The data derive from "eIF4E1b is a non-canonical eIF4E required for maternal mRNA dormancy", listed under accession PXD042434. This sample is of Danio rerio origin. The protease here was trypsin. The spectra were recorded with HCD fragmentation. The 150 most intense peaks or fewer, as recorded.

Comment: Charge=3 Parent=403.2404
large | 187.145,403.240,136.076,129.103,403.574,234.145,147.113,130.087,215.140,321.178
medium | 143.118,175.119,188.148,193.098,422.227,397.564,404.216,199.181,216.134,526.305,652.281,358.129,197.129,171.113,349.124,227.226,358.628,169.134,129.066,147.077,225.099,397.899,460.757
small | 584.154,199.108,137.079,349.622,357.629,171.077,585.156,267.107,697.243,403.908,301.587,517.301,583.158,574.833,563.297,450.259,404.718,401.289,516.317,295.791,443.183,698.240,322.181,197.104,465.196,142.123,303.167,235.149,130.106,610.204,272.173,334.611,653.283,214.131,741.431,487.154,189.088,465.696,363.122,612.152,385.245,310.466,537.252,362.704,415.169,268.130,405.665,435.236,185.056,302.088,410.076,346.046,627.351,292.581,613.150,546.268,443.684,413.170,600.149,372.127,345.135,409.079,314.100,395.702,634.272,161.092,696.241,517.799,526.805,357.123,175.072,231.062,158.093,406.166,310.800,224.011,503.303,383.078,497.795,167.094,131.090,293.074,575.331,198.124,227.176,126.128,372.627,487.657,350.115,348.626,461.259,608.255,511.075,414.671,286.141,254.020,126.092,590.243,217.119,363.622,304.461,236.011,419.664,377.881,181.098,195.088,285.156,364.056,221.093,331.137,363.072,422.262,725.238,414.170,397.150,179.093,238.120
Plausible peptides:
  RGPRPQDLIR: firm, 99%
Chemical formula: C51H90N20O14
Calculated monoisotopic mass: 1206.6945 Da
Matched intensity: 24%
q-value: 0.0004
Species: Danio rerio
Order not shown by the fragments: P3-R4, P5-Q6
Fragment assignments: 158.093 (y1-17) | 175.119 (y1) | 197.104 (b2-17) | 214.131 (b2) | 234.145 (b4^2+) | 362.704 (y6-17^2+) | 395.702 (b7-17^2+) | 397.564 (precursor-17^3+) | 397.899 (precursor-17^3+ 13C) | 401.289 (y3) | 403.240 (precursor^3+) | 403.574 (precursor^3+ 13C) | 403.908 (precursor^3+ 13C2) | 450.259 (b4-17) | 460.757 (b8^2+) | 461.259 (b8^2+ 13C) | 497.795 (y8^2+) | 516.317 (y4) | 517.301 (b9^2+) | 517.799 (b9^2+ 13C) | 526.305 (y9^2+) | 526.805 (y9^2+ 13C) | 627.351 (y5-17) | 741.431 (y6)